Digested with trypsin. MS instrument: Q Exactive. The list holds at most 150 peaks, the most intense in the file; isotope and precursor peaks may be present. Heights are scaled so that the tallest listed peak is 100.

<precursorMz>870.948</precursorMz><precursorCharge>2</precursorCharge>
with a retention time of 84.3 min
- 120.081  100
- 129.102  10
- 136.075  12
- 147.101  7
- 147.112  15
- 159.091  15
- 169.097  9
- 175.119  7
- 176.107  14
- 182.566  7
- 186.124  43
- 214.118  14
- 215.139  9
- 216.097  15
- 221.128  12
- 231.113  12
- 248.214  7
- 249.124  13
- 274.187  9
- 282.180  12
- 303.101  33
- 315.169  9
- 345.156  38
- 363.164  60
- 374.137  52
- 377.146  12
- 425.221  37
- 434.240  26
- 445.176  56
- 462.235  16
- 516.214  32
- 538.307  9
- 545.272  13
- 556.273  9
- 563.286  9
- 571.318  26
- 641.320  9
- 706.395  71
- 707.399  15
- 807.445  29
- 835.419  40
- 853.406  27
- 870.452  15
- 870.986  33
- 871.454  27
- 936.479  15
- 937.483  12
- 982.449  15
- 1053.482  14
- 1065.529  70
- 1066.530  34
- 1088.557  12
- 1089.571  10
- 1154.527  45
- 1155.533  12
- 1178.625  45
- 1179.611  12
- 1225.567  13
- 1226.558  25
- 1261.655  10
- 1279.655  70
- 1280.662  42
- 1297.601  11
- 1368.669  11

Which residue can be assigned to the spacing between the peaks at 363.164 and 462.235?
It works out to 99.071, which fits valine (V) (residue mass 99.068).

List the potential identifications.
FTNVTIEETPAIMFK
Chance of being right: 99%

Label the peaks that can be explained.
[(120.081, "Imm-F"), (706.395, "y6"), (1279.655, "y11"), (1065.529, "y9"), (363.164, "b3"), (1178.625, "y10"), (186.124, "NV-CO internal"), (1280.662, "y11 isotope"), (345.156, "b3-H2O"), (425.221, "y3"), (1066.530, "y9 isotope"), (807.445, "y7"), (434.240, "a4"), (462.235, "b4"), (147.112, "y1"), (936.479, "y8"), (216.097, "TN internal"), (707.399, "y6 isotope"), (214.118, "NV internal"), (249.124, "b2"), (545.272, "b5-H2O"), (282.180, "PAI internal"), (231.113, "b2-H2O"), (937.483, "y8 isotope"), (221.128, "a2"), (1261.655, "y11-H2O"), (129.102, "y1-H2O"), (169.097, "PA internal"), (215.139, "TI internal"), (315.169, "TNV internal"), (538.307, "y4"), (563.286, "b5")]

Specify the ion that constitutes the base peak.
The ion at m/z 120.081 is Imm-F, corresponding to the immonium ion of phenylalanine.

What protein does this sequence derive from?
phosphoribosylformylglycinamidine synthase (LOC101268249, A0A3Q7FPU6), residues 1323 to 1337.

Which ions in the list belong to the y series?
y1, y3, y4, y6, y7, y8, y9, y10 and y11.